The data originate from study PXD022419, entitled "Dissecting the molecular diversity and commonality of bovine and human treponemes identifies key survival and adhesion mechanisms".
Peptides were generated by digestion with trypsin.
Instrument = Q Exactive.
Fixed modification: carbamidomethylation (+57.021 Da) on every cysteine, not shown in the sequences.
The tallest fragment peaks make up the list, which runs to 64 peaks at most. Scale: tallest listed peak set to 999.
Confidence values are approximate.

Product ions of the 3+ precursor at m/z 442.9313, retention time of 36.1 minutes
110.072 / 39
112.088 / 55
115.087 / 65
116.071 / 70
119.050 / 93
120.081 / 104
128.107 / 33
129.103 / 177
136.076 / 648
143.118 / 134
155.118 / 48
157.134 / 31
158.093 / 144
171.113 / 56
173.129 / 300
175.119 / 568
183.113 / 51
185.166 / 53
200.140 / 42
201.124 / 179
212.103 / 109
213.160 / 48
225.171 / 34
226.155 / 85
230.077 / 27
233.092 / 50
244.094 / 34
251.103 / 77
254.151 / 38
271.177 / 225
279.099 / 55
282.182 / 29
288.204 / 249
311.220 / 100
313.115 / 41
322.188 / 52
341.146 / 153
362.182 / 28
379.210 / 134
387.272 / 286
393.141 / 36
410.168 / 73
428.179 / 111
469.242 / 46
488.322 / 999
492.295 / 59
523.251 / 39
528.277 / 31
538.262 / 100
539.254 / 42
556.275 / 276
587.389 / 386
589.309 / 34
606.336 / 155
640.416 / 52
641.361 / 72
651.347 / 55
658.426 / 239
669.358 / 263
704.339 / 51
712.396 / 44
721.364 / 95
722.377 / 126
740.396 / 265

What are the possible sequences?
1. KPNESIAVTVLR - very strong

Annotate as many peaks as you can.
immonium R-NH3 112.088, AV-CO internal 143.118, y1-NH3 158.093, AV internal 171.113, SI-CO internal 173.129, y1 175.119, SI-H2O internal 183.113, VL-CO internal 185.166, SI internal 201.124, PN internal 212.103, VL internal 213.160, b2 226.155, NE internal 244.094, y2-NH3 271.177, y2 288.204, b3-H2O 322.188, PNE internal 341.146, y3 387.272, PNES internal 428.179, b4 469.242, y4 488.322, a5 528.277, b5-H2O 538.262, b5 556.275, y5 587.389, y6-H2O 640.416, a6 641.361, b6-H2O 651.347, y6 658.426, b6 669.358, a7 712.396, b7 740.396
Probably mixed in: YDNIGFR (2+, m/z 442.72): b2 279.099, y3 379.210, b3 393.141, y4 492.295, y5 606.336, y6 721.364